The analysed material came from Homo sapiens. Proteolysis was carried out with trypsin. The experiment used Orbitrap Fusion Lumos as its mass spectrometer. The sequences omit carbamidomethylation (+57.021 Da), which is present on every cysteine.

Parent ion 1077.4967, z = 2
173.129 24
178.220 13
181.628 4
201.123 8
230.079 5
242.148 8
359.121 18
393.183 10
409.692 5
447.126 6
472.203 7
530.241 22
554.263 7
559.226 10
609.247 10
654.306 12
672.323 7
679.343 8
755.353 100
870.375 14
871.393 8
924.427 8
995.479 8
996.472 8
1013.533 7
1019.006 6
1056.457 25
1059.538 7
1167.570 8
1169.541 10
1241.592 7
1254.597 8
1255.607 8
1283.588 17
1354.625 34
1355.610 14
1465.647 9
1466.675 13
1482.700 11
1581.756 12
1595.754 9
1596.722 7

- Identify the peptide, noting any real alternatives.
    TVNDELQANIWDPQHMDK: 99%

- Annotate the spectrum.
  393.183 y3; 530.241 y4; 755.353 y6; 870.375 y7; 1056.457 y8; 1169.541 y9; 1283.588 y10; 1354.625 y11; 1482.700 y12; 1595.754 y13; 201.123 b2; 672.323 b6; 1465.647 y12-NH3; 654.306 b6-H2O; 173.129 a2; 230.079 internal ND; 359.121 internal NDE; 472.203 internal NDEL; 609.247 internal PQHMD

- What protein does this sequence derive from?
  Protein EFR3 homolog B (EFR3B, Q9Y2G0), residues 178 to 195.